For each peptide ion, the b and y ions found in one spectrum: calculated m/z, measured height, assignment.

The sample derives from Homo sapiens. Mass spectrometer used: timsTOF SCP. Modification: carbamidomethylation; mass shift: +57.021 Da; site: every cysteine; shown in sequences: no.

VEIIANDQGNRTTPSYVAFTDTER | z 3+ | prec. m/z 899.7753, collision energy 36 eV
229.118	35	b2
342.202	69	b3
405.209	42	y3
455.286	47	b4
520.236	42	y4
526.324	4	b5
621.284	39	y5
640.366	38	b6
643.307	67	y11 2+
656.336	52	b12 2+
693.830	43	y12 2+
706.860	65	b13 2+
755.386	53	b14 2+
768.352	27	y6
839.389	53	y7
879.426	68	y15 2+
880.434	100	b16 2+
907.937	38	y16 2+
929.968	57	b17 2+
938.458	35	y8
940.473	25	b9
965.487	34	b18 2+
971.966	43	y17 2+
1086.501	40	y19 2+
1122.020	46	y20 2+
1178.562	38	y21 2+
1188.553	44	y10
1235.104	11	y22 2+
1285.606	35	y11
1311.665	26	b12

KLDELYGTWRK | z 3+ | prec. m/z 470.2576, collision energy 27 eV
295.674	19	y4 2+
303.214	2	y2
324.185	21	y5 2+
357.213	14	b3
405.716	20	y6 2+
460.740	21	b8 2+
462.259	16	y7 2+
486.256	33	b4
489.293	57	y3
526.780	21	y8 2+
584.293	12	y9 2+
590.341	29	y4
599.340	23	b5
631.830	28	b10 2+
640.835	21	y10 2+
647.362	100	y5
762.403	14	b6
810.426	17	y6
819.425	15	b7
923.510	11	y7
1052.552	14	y8
1167.579	4	y9

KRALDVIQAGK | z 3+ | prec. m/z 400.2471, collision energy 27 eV
275.171	38	y3
285.203	32	b2
292.679	48	b5 2+
342.214	42	b6 2+
356.240	26	b3
398.756	18	b7 2+
403.230	74	y4
469.325	31	b4
516.314	49	y5
535.819	39	y10 2+
584.352	100	b5
615.382	26	y6
683.420	43	b6
730.409	3	y7

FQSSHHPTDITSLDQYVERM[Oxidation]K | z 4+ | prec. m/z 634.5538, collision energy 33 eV
276.134	54	b2
339.684	86	y5 2+
363.166	37	b3
421.215	60	y6 2+
450.198	37	b4
450.249	59	y3
461.712	78	b8 2+
485.245	44	y7 2+
519.225	68	b9 2+
542.758	53	y8 2+
575.767	19	b10 2+
579.292	46	y4
587.257	35	b5
599.300	29	y9 2+
626.291	100	b11 2+
642.816	60	y10 2+
669.807	38	b12 2+
678.360	33	y5
693.340	46	y11 2+
724.316	74	b6
807.396	56	y13 2+
841.424	65	y6
857.919	70	y14 2+
906.446	35	y15 2+
969.482	38	y7
974.975	61	y16 2+
1084.509	38	y8
1197.593	22	y9

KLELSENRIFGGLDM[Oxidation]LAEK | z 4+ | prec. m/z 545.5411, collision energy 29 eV
276.155	45	y2
286.176	4	b5 2+
347.193	42	y3
460.277	49	y4
484.313	19	b4
485.769	70	b8 2+
542.311	74	b9 2+
607.312	42	y5
615.846	61	b10 2+
644.356	52	b11 2+
672.867	100	b12 2+
722.339	25	y6
729.409	17	b13 2+
786.923	49	b14 2+
860.440	10	b15 2+